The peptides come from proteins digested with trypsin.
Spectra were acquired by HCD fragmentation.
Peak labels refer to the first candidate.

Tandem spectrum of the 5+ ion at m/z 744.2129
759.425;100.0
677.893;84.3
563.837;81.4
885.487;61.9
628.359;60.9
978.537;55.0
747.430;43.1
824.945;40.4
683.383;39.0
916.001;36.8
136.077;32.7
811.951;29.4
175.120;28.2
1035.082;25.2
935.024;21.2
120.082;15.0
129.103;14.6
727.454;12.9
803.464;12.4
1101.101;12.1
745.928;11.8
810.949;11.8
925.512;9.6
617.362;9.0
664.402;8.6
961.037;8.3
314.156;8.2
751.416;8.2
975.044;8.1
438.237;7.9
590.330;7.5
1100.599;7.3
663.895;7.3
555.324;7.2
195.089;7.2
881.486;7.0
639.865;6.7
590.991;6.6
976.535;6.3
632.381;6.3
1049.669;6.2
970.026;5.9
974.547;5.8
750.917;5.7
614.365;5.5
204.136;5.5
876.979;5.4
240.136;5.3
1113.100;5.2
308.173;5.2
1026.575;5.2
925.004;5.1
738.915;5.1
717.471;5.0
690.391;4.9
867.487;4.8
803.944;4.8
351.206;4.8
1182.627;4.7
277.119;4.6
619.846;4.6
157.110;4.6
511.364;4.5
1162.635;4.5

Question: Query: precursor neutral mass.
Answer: With 1.00728 as the proton mass, (m/z − 1.00728) × 5 = 3716.028 Da.

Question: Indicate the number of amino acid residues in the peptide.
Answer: The peptide has 31 residues.

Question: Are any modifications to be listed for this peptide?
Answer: Negative.

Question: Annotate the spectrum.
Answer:
175.120	y1
617.362	y5
803.464	y7
590.330	y10++
639.865	y11++
683.383	y12++
747.430	y13++
811.951	y14++
885.487	y15++
935.024	y16++
978.537	y17++
1035.082	y18++
690.391	y18+++
1100.599	y19++
563.837	b9++
628.359	b10++
677.893	b11++
759.425	b12++
824.945	b13++
881.486	b14++
925.004	b15++
974.547	b16++
157.110	y1-H2O
1162.635	y10-NH3
738.915	y13-NH3++
876.979	y15-NH3++
970.026	y17-NH3++
1026.575	y18-NH3++
555.324	b9-NH3++
619.846	b10-NH3++
750.917	b12-NH3++
916.001	b15-H2O++
277.119	internal-FE
120.082	Imm-F
136.077	Imm-Y
751.416	b12-NH3++ iso1
925.512	b15++ iso1
975.044	b16++ iso1
1101.101	y19++ iso1

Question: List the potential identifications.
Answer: RHRLHVIVDEVYMLSVFEKSVGYRSVLSLER (prob. 0.99)

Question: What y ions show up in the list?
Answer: y1, y5, y7, y10, y11, y12, y13, y14, y15, y16, y17, y18 and y19.

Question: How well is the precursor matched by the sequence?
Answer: Theoretical m/z = 744.2070, thus error = +8.0 ppm.